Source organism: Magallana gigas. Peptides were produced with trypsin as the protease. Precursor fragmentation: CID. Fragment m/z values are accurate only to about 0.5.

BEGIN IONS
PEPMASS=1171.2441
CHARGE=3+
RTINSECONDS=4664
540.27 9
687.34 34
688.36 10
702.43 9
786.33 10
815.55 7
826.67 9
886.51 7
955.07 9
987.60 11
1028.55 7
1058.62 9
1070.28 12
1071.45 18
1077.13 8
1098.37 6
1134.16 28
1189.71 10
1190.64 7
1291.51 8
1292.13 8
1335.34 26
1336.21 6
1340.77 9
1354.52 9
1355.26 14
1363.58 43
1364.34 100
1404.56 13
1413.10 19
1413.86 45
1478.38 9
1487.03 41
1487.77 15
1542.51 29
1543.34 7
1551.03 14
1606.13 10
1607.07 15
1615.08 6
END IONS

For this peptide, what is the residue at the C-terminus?
Lysine, symbol K.

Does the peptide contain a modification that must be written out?
Yes. Modification entry: acetylation on the N-terminus.

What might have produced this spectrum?
[Acetyl]-AGLQQFVGSWQETEKEGFEEMATALGLAADKK
Est. probability: 0.99

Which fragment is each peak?
540.27 = b5, 687.34 = b6, 688.36 = b6 isotope, 702.43 = y7, 786.33 = b7, 815.55 = y8, 826.67 = y16++, 886.51 = y9, 955.07 = y18++, 987.60 = y10, 1058.62 = y11, 1070.28 = y20++, 1077.13 = y29+++, 1189.71 = y12, 1190.64 = y12 isotope, 1291.51 = y23++, 1335.34 = y24++, 1363.58 = y25++, 1413.10 = y26++, 1487.03 = y27++, 1551.03 = y28++, 1615.08 = y29++

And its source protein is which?
Fatty acid-binding protein, brain (CGI_10011204, K1QPM9), residues 2 to 33.

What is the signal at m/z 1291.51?
At m/z 1291.51 the ion is y23++, which denotes the last 23 residues (WQETEKEGFEEMATALGLAADKK), charge 2+.

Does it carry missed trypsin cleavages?
2 found, after K15 and K31.

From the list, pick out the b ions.
b5, b6 and b7.